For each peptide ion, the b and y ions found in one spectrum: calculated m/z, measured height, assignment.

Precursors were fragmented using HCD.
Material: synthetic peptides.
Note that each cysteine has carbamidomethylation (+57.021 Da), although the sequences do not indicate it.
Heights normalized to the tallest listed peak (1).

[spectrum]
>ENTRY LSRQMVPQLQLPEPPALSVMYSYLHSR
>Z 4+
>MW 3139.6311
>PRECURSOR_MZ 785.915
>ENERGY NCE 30
|Ion m/z|Rel. Int.|assignment|
|:-:|:-:|:-:|
|175.1190|0.020|y1|
|262.1510|0.020|y2|
|399.2099|0.030|y3|
|406.7260|0.010|b7^2|
|470.7553|0.070|b8^2|
|512.2939|0.020|y4|
|527.2973|0.090|b9^2|
|540.9449|0.080|y14^3|
|591.3266|0.090|b10^2|
|616.3235|0.060|b5|
|647.8687|0.070|b11^2|
|675.3573|0.020|y5|
|696.3950|0.010|b12^2|
|715.3920|0.350|b6|
|762.3893|0.090|y6|
|809.4427|0.010|b14^2|
|810.9138|1.000|y14^2|
|875.4351|0.010|y15^2|
|923.9614|0.220|y16^2|
|925.4526|0.090|y7|
|940.5033|0.100|b8|
|980.5035|0.060|y17^2|
|1053.5874|0.050|b9|
|1056.4932|0.050|y8|
|1155.5615|0.020|y9|
|1181.6460|0.050|b10|
|1242.5936|0.040|y10|
|1294.7300|0.050|b11|
|1355.6776|0.010|y11|
|1523.7675|0.020|y13|
|1620.8203|0.010|y14|

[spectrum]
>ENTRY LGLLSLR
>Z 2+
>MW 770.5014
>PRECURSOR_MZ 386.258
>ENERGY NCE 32
|Ion m/z|Rel. Int.|assignment|
|:-:|:-:|:-:|
|171.1128|0.140|b2|
|175.1190|0.190|y1|
|284.1969|0.070|b3|
|288.2030|0.050|y2|
|375.2350|0.400|y3|
|488.3191|0.560|y4|
|601.4032|0.260|y5|
|658.4246|1.000|y6|

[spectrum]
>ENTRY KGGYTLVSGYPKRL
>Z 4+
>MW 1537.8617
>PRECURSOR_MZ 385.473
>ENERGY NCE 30
|Ion m/z|Rel. Int.|assignment|
|:-:|:-:|:-:|
|132.1019|0.100|y1|
|136.0744|0.680|immonium Y|
|186.1237|0.020|b2|
|243.1452|0.040|b3|
|257.1790|0.170|y4^2|
|288.2030|0.030|y2|
|338.7107|0.110|y5^2|
|367.2214|0.150|y6^2|
|403.7240|0.100|b8^2|
|406.2085|0.220|b4|
|410.7374|0.990|y7^2|
|416.2980|0.060|y3|
|460.2716|0.520|y8^2|
|507.2562|0.380|b5|
|513.3508|1.000|y4|
|516.8137|0.080|y9^2|
|620.3402|0.210|b6|
|676.4141|0.070|y5|
|733.4355|0.240|y6|
|820.4676|0.420|y7|
|919.5359|0.030|y8|

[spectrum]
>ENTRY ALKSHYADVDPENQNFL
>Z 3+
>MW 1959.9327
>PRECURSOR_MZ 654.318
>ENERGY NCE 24
|Ion m/z|Rel. Int.|assignment|
|:-:|:-:|:-:|
|132.1019|0.200|y1|
|185.1284|0.070|b2|
|279.1703|0.390|y2|
|350.6925|0.030|b6^2|
|386.2110|0.060|b7^2|
|393.2133|0.050|y3|
|443.7245|0.180|b8^2|
|493.2587|0.120|b9^2|
|537.3143|0.070|b5|
|550.7722|1.000|b10^2|
|599.2986|0.130|b11^2|
|635.3148|0.030|y5|
|663.8199|0.620|b12^2|
|700.3777|0.060|b6|
|720.8413|0.340|b13^2|
|771.4148|0.060|b7|
|784.8706|0.500|b14^2|
|824.8655|0.050|y14^2|
|841.8921|0.890|b15^2|
|861.4101|0.050|y7|
|886.4418|0.060|b8|
|915.4263|0.220|b16^2|
|985.5101|0.120|b9|
|1100.5371|0.320|b10|
|1326.6324|0.040|b12|
|1440.6754|0.020|b13|